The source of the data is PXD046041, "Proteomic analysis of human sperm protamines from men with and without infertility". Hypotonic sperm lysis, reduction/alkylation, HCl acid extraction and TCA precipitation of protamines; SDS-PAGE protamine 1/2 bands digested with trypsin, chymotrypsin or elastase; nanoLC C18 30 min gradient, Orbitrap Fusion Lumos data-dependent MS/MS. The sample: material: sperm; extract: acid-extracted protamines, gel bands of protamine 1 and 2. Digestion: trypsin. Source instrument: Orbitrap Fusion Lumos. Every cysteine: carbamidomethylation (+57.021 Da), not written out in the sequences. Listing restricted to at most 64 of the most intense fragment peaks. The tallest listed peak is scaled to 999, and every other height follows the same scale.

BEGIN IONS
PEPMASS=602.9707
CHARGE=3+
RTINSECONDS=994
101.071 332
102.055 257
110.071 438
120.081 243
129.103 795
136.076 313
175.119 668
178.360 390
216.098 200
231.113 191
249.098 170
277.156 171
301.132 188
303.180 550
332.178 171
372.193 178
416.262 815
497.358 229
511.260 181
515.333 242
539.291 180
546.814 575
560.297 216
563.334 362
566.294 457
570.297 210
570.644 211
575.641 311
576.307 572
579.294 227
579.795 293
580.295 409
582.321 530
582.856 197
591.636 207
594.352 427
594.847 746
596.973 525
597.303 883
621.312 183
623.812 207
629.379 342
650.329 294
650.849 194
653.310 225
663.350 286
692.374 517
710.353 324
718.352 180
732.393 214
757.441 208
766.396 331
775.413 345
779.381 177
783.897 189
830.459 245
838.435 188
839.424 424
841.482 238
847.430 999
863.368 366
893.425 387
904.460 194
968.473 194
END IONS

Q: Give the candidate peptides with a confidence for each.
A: QFLLM(+15.99)HKNEAEFQR (confident)

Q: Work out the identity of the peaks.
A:
101.071,a1+
102.055,E immonium
110.071,H immonium
120.081,F immonium
175.119,y1+
303.180,y2+
372.193,b3-NH3+
511.260,y8++
570.297,b9-H2O++
579.294,y4+
579.795,y9++
580.295,y9++ isotope
596.973,parent-H2O+++
597.303,parent-NH3+++
621.312,y10-CH4SO++
650.329,y5+
653.310,y10++
766.396,y12++
779.381,y6+
893.425,y7+

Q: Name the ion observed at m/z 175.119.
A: It is y1+ at m/z 175.119: the last residue (R), charge 1+.

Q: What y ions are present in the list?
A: y1, y2, y4, y5, y6, y7, y8, y9, y10 and y12.

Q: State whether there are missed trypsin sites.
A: n = 1; after K7.

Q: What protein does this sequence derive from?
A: Barrier-to-autointegration factor-like protein (BANF2, Q9H503), residues 49 to 62.